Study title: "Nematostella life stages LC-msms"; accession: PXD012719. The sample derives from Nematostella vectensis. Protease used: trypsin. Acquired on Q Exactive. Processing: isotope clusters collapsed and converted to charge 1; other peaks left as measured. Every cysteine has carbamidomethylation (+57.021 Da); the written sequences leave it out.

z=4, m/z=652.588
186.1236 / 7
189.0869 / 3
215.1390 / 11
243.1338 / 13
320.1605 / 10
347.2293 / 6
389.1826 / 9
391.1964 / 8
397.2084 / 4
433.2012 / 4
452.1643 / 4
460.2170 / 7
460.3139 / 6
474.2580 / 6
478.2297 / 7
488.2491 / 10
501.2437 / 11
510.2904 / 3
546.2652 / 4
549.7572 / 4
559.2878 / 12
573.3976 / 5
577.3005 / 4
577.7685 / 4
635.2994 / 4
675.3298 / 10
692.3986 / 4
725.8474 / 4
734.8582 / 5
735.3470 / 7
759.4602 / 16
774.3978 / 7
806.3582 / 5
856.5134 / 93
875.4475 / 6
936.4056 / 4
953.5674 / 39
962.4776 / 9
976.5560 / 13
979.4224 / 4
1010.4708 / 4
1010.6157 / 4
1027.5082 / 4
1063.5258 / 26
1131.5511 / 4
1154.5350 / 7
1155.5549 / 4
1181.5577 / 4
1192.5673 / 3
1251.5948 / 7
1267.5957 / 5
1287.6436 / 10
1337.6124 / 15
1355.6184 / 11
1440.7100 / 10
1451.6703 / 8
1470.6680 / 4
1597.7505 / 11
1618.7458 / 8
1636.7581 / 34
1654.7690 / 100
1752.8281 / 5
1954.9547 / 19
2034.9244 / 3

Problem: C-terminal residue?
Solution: Lysine (K)

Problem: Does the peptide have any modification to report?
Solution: No.

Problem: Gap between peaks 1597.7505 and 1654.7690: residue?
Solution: Gap of 57.0185 observed, consistent with residue mass 57.0215 for glycine (G).

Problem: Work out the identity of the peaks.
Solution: {"b2": 186.1236, "int TS": 189.0869, "int LT": 215.1390, "int LE": 243.1338, "y3": 347.2293, "int LEGP": 397.2084, "y4": 460.3139, "b4": 501.2437, "int PGEIL": 510.2904, "y5": 573.3976, "b13-H2O²⁺": 725.8474, "b13²⁺": 734.8582, "y7": 759.4602, "y8": 856.5134, "y9": 953.5674, "b12-H2O": 1337.6124, "b12": 1355.6184, "b13-NH3": 1451.6703, "b14": 1597.7505, "b15-H2O": 1636.7581, "b15": 1654.7690, "b19": 2034.9244}

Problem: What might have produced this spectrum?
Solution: GKWEPHTGHHTSLEGPPGEILTVK, 0.99

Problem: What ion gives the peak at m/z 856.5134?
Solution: At m/z 856.5134 the ion is y8, which denotes the last 8 residues (PGEILTVK), charge 1+.

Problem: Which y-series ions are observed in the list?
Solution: y3, y4, y5, y7, y8 and y9.

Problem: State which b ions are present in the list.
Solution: b2, b4, b12, b13, b14, b15 and b19.

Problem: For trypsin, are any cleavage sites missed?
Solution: Total missed: 1 (after K2).